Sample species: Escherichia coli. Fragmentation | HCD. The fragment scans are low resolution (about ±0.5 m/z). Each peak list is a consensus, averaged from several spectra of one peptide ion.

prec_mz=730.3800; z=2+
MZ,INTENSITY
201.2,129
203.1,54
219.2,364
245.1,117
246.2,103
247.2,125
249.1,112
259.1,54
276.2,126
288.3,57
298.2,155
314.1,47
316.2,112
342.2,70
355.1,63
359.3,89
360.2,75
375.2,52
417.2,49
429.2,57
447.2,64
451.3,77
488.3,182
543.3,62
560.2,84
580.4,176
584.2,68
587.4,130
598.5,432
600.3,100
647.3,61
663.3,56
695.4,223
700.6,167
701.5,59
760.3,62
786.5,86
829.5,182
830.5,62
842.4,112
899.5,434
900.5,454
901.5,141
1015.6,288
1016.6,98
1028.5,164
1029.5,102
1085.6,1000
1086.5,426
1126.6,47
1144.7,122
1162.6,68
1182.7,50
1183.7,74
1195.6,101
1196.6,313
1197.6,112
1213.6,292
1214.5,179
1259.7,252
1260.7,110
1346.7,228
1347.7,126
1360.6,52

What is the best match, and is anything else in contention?
LSDEDAELVEIVK [confident]

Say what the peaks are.
201.2: b2
246.2: y2
288.3: a3
298.2: b3-H2O
316.2: b3
342.2: y3-NH3
359.3: y3
417.2: a4
488.3: y4
560.2: b5
587.4: y5
700.6: y6
701.5: y6 isotope
760.3: b7
829.5: y7
830.5: y7 isotope
900.5: y8
901.5: y8 isotope
1015.6: y9
1016.6: y9 isotope
1126.6: y10-H2O
1144.7: y10
1196.6: b11-H2O
1197.6: b11-H2O isotope
1259.7: y11
1260.7: y11 isotope
1346.7: y12
1347.7: y12 isotope

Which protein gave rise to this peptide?
Antitoxin RelB (relB, P0C079), residues 51 to 63.

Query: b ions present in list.
b2, b3, b5 and b7.

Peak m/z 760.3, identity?
The ion observed at m/z 760.3 is b7. It represents the first 7 residues (LSDEDAE), charge 1+.